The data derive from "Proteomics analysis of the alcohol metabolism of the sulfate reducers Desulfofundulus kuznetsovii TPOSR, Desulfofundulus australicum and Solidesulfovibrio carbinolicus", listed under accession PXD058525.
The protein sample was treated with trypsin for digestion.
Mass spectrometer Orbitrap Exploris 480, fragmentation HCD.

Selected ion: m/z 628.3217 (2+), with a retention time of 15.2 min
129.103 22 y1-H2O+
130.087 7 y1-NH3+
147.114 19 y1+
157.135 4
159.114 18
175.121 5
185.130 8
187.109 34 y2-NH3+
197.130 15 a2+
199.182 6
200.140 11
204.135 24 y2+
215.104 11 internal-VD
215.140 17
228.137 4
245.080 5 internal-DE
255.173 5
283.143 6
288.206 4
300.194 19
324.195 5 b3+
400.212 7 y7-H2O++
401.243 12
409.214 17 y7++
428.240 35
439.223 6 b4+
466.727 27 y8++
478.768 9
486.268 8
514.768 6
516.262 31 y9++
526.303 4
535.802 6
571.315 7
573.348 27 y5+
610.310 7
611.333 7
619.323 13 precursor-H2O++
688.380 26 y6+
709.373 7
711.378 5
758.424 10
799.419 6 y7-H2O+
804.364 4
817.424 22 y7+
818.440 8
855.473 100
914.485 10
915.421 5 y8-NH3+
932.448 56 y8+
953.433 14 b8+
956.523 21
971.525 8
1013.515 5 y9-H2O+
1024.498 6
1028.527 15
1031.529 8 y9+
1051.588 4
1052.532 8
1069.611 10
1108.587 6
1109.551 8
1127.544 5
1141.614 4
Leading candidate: (-17.03)-QIVDEDNRVGK (confidence 99%)
Mods: cyclisation to pyroglutamate on the N-terminus
Calculated mass: 1254.6204 Da
Error: +6.7 ppm
Bonds covered: 8 of 10
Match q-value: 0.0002
Measured neutral mass: 1254.629 Da
Further peaks fit a co-eluting peptide: SVLTPGQAAGGAVK (2+, m/z 628.36): b3+ at 300.194, b4+ at 401.243, y9+ at 758.424, y10+ at 855.473, y11+ at 956.523, y12+ at 1069.611